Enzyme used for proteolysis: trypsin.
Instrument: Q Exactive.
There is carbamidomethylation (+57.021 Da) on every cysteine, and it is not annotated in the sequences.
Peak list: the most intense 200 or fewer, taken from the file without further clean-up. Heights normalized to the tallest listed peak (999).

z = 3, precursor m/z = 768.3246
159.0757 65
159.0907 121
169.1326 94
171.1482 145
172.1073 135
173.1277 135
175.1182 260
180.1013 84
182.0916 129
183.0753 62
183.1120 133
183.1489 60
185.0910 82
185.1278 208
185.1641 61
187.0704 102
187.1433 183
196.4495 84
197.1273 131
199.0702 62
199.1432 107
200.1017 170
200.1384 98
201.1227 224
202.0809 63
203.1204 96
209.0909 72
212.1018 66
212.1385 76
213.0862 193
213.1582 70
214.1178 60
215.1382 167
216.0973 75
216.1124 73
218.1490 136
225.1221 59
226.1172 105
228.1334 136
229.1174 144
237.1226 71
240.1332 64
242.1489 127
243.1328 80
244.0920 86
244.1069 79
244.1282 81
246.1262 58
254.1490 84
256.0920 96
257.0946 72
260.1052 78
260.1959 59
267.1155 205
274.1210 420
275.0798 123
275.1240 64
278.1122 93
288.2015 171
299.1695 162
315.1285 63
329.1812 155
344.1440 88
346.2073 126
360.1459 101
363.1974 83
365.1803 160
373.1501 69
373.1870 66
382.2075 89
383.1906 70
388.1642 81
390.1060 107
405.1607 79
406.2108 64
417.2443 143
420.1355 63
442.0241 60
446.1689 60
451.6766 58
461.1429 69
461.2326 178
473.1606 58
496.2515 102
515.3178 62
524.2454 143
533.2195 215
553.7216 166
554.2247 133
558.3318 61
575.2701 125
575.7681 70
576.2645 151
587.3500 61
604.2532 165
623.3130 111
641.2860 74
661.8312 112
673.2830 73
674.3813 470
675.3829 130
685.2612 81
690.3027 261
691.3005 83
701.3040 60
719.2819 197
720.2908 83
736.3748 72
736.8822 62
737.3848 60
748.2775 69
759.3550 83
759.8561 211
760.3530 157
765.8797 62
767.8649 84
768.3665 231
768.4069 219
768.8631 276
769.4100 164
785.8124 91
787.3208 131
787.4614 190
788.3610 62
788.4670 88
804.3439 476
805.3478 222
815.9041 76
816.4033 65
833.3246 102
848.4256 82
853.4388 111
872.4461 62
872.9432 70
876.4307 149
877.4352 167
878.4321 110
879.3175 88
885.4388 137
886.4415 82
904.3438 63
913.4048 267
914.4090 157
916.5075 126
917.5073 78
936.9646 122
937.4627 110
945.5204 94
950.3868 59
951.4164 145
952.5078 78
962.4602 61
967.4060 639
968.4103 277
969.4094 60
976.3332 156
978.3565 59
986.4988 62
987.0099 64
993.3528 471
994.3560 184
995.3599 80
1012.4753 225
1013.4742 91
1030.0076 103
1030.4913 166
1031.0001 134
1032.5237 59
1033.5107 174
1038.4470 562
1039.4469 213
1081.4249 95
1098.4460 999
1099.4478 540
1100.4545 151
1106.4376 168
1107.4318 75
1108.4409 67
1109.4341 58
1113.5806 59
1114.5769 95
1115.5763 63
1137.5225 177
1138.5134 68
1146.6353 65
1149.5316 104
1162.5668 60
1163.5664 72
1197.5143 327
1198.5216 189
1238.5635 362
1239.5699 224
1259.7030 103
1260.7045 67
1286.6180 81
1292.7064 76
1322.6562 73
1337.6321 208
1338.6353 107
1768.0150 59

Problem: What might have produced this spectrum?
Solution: LCMQADCNLVMYNNDDQAK
Reliability: high, 99%

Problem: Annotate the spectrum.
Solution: y2-H2O (200.1384), y2-NH3 (201.1227), y2 (218.1490), a2 (246.1262), b2 (274.1210), b2 13C (275.1240), int. QAD (315.1285), y3-NH3 (329.1812), y3 (346.2073), int. CNL (388.1642), int. DCN (390.1060), b3 (405.1607), int. CMQ (420.1355), int. MQAD (446.1689), int. ADCN (461.1429), y4 (461.2326), int. NDDQ (473.1606), b4 (533.2195), y5 (576.2645), b5 (604.2532), y6 (690.3027), y6 13C (691.3005), b6 (719.2819), b6 13C (720.2908), y7-NH3 (787.3208), y7 (804.3439), y7 13C (805.3478), b7 (879.3175), y8-NH3 (950.3868), y8 (967.4060), y8 13C (968.4103), y8 13C2 (969.4094), b8-NH3 (976.3332), b8 (993.3528), b8 13C (994.3560), b8 13C2 (995.3599), y9-NH3 (1081.4249), y9 (1098.4460), y9 13C (1099.4478), y9 13C2 (1100.4545), b9 (1106.4376), b9 13C (1107.4318), b9 13C2 (1108.4409), y10 (1197.5143), y10 13C (1198.5216)
Probable second peptide in the scan: QAVTVSYFYDSTR, charge 2, m/z 768.87; its peaks: y1 (175.1182), b2 (200.1017), b3 (299.1695), y3 (363.1974), y5 (641.2860), y7 (951.4164), y8 (1038.4470), y9 (1137.5225), y10 (1238.5635), y11 (1337.6321)